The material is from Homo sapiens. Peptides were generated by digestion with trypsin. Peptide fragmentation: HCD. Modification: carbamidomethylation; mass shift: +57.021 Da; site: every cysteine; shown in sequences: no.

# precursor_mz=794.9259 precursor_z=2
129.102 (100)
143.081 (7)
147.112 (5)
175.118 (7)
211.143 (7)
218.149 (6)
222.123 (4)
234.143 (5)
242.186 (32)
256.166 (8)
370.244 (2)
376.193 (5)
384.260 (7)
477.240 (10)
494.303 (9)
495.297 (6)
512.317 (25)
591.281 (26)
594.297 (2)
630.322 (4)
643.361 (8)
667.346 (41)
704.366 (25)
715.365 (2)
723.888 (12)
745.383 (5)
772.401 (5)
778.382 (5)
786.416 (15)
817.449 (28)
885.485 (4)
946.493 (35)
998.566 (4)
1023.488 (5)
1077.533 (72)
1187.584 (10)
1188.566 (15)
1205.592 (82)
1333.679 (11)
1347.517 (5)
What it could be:
#1 AALKQMELLNTNSR (99%)
Mods: none
Chemical formula: C66H117N21O22S
Theoretical neutral mass: 1587.8403 Da
Bond coverage: 11 of 13
Protein: Ethanolamine-phosphate phospho-lyase (ETNPPL, Q8TBG4)
Protein positions: 69-82
Observed mass: 1587.837 Da
Order not shown by the fragments: N12-S13
Fragment assignments: 175.118 = y1 +R; 376.193 = y3 +NS; 477.240 = y4 +T; 591.281 = y5 +N; 704.366 = y6 +L; 817.449 = y7 +L; 946.493 = y8 +E; 1077.533 = y9 +M; 1205.592 = y10 +Q; 1333.679 = y11 +K; 667.346 = y11(2+); 723.888 = y12(2+) +L; 143.081 = b2 +AA; 256.166 = b3 +L; 384.260 = b4 +K; 512.317 = b5 +Q; 643.361 = b6 +M; 772.401 = b7 +E; 885.485 = b8 +L; 998.566 = b9 +L; 1187.584 = y10-H2O; 1188.566 = y10-NH3; 594.297 = y10-H2O(2+); 494.303 = b5-H2O; 786.416 = p-NH3(2+); 242.186 = LK internal; 370.244 = LKQ internal